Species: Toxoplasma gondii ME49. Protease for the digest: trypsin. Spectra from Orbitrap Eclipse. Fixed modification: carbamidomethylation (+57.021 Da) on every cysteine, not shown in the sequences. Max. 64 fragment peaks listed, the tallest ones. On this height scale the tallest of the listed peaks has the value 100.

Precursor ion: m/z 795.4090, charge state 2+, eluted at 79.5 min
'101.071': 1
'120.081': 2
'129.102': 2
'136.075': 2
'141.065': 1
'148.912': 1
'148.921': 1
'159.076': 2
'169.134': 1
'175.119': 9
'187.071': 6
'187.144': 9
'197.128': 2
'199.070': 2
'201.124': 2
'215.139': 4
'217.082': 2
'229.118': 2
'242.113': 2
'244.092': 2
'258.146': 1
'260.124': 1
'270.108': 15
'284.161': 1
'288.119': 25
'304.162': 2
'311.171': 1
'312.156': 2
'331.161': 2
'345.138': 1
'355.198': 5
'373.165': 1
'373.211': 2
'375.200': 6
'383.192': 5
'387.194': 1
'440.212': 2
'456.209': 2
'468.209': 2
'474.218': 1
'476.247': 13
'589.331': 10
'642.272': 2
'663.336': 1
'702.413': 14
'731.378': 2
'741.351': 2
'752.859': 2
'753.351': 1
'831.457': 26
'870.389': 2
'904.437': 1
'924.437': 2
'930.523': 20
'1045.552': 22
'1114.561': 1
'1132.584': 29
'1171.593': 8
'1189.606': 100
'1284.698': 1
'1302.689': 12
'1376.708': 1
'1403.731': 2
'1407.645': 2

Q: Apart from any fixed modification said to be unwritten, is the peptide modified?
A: The answer is no.

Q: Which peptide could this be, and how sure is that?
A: ADTLGSDVELLTAER - very strong

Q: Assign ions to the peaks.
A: 159.08 [a2], 175.12 [y1], 187.07 [b2], 187.14 [internal TL-28], 197.13 [internal TL-18], 199.07 [internal DT-18], 201.12 [internal VE-28], 215.14 [internal TL], 217.08 [internal DT], 229.12 [internal VE], 258.15 [internal LGS], 260.12 [a3], 270.11 [b3-18], 288.12 [b3], 304.16 [y2], 375.20 [y3], 383.19 [b4-18], 440.21 [b5-18], 476.25 [y4], 589.33 [y5], 642.27 [b7-18], 702.41 [y6], 831.46 [y7], 870.39 [b9-18], 930.52 [y8], 1045.55 [y9], 1114.56 [b11], 1132.58 [y10], 1171.59 [y11-18], 1189.61 [y11], 1302.69 [y12], 1403.73 [y13]